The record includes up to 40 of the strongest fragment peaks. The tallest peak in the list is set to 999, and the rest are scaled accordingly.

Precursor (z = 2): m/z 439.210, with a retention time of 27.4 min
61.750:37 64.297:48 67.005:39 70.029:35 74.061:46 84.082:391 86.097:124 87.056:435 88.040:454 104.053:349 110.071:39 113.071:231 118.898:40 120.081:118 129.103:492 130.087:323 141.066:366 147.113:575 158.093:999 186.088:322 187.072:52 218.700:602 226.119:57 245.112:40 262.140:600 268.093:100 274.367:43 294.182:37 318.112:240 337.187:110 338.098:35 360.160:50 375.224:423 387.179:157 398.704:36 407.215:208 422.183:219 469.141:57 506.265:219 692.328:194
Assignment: NAGEMIDK
Match confidence: high
Bond coverage: 5 of 7 | Source protein: ATP synthase subunit gamma, mitochondrial (ATPsyngamma, O01666) | Species: Drosophila melanogaster | Neutral mass: 876.405 Da
Matched peaks: 158.09 -> a2, 262.14 -> y2, 147.11 -> y1, 129.10 -> y1-H2O, 88.04 -> immonium D, 87.06 -> a1, 375.22 -> y3, 84.08 -> immonium K-NH3, 104.05 -> immonium M, 130.09 -> y1-NH3, 186.09 -> b2, 318.11 -> int. GEM, 506.27 -> y4, 692.33 -> y6, 86.10 -> immonium L/I, 187.07 -> int. GE, 360.16 -> int. MID, 245.11 -> y2-NH3

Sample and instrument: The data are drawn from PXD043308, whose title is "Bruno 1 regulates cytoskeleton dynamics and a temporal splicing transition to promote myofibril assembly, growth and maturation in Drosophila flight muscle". Biological source: Drosophila melanogaster. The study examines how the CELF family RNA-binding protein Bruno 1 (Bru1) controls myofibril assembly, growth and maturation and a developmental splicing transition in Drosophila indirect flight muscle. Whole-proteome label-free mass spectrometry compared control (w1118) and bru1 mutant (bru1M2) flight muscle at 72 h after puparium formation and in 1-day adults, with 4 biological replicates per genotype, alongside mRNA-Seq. Peptides were produced with trypsin as the protease. Setup: Q Exactive HF, HCD.